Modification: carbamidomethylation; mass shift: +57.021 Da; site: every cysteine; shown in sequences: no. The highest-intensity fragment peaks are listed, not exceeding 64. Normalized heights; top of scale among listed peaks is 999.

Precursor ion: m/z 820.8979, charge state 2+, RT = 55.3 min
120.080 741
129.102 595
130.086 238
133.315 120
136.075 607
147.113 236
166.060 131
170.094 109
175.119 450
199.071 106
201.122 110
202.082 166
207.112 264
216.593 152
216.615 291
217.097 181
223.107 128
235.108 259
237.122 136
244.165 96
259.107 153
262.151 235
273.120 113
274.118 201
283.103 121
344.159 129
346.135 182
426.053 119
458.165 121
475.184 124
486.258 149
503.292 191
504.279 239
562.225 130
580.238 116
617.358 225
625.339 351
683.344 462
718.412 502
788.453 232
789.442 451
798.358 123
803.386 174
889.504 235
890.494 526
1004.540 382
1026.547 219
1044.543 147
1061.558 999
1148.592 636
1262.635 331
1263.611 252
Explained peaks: y1+ +R = 175.119; y2+ +S = 262.151; y4+ +T[Formyl]I = 504.279; y5+ +L = 617.358; y6+ +T = 718.412; y7+ +A = 789.442; y8+ +T = 890.494; y9+ +N = 1004.540; y10+ +G = 1061.558; y11+ +S = 1148.592; y12+ +N = 1262.635; b2+ +FS = 235.108; b6+ = 580.238; y10-NH3+ = 1044.543; b2-H2O+ = 217.097; b3-H2O+ = 274.118; b6-H2O+ = 562.225; a2+ = 207.112; int(IS) = 201.122; int(SN) = 202.082; int(GNT) = 273.120; int(GNTA) = 344.159; int(SGSN) = 346.135; imm. F = 120.080
Match: FSGSNSGNTATLT[Formyl]ISR
ID confidence: low
Could also be: FSGSNSGNTATLTIS[Formyl]R [very low]
The peaks do not settle the modification site.
Observed mass: 1639.781 Da

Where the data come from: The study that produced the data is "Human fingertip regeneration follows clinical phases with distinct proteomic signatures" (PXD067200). The sample was obtained from Homo sapiens. Sample details: material: wound fluid; clinical group: fingertip amputation wound; treatment: silicone finger cap. Protein digestion was performed with trypsin. Spectrometer: Q Exactive HF.